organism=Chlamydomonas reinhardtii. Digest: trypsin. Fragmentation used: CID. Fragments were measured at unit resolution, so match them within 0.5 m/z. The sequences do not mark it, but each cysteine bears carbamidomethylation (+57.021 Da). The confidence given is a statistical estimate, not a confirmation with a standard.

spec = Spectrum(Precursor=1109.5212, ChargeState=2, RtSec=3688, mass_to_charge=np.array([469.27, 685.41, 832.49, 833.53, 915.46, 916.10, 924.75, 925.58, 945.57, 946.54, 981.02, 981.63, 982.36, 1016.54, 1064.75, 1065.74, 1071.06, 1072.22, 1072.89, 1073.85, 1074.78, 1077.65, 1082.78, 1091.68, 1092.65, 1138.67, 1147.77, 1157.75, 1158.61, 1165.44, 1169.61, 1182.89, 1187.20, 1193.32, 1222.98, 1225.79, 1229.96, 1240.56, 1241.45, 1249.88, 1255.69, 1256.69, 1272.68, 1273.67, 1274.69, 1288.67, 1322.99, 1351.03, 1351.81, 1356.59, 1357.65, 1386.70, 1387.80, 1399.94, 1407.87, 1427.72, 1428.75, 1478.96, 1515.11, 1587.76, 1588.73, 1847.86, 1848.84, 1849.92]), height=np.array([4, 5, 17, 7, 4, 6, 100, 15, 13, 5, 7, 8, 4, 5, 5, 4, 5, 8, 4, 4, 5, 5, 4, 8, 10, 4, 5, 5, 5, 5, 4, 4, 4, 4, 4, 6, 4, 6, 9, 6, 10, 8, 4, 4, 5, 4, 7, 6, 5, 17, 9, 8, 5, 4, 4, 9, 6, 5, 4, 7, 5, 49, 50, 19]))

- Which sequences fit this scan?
  SGLIPYCATFYIFTDYMR, 99%

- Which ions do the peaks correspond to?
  {"469.27": "y3+", "685.41": "y5+", "832.49": "y6+", "833.53": "y6+ isotope", "924.75": "y14++", "945.57": "y7+", "981.02": "y15++", "1091.68": "y8-NH3+", "1092.65": "b10-H2O+", "1255.69": "y9+", "1256.69": "y9+ isotope", "1273.67": "b11+", "1356.59": "y10+", "1357.65": "y10+ isotope", "1386.70": "b12+", "1387.80": "b12+ isotope", "1427.72": "y11+", "1428.75": "y11+ isotope", "1587.76": "y12+", "1588.73": "y12+ isotope", "1847.86": "y14+", "1848.84": "y14+ isotope"}

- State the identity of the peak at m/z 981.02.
  It is y15++ at m/z 981.02: the last 15 residues (IPYCATFYIFTDYMR), charge 2+.